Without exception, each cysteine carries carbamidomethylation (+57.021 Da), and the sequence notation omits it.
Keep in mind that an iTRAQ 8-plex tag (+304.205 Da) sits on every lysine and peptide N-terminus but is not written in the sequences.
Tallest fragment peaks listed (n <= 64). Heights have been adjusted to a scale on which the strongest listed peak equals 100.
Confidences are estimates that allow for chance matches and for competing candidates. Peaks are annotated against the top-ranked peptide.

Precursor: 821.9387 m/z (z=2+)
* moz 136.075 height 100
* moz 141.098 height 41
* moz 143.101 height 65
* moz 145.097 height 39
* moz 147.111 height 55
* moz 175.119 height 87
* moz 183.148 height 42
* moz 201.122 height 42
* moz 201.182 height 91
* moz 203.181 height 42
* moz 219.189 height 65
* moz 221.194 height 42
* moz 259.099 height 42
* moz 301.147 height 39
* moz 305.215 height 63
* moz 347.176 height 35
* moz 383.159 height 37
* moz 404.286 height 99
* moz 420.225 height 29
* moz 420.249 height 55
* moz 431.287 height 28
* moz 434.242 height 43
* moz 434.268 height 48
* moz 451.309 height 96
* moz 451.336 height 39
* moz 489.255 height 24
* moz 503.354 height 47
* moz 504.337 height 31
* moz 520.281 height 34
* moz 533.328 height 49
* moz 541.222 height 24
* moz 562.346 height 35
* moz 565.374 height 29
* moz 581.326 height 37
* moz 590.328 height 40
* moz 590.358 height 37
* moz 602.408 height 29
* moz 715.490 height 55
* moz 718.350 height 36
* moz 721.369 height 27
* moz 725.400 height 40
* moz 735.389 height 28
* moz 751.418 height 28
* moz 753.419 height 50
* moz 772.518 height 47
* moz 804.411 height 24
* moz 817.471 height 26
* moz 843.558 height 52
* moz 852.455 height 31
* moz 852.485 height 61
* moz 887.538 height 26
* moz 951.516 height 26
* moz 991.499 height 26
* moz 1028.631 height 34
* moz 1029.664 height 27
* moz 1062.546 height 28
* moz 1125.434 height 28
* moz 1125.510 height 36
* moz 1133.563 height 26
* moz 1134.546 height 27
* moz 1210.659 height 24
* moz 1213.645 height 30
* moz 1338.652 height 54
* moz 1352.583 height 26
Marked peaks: y1 at 175.119, cleaved tag at 305.215, b2 at 581.326, b6 at 951.516, y10 at 1062.546
Peptide: EFAGELFDALAR
Chance of being right: 90%
Elemental formula: C68[13C]7H115N18[15N]O22 | Precursor error: -2.5 ppm | Intensity explained: 9% | Cleavages seen: 3 of 11 | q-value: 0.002 | Observed mass: 1641.863 Da | Stretches of unproven order: E1-F2, A3-L6, F7-A11

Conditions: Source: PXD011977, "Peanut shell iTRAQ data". The biological source of the sample is Arachis hypogaea. The protease here was trypsin. Instrument for these spectra: TripleTOF 5600.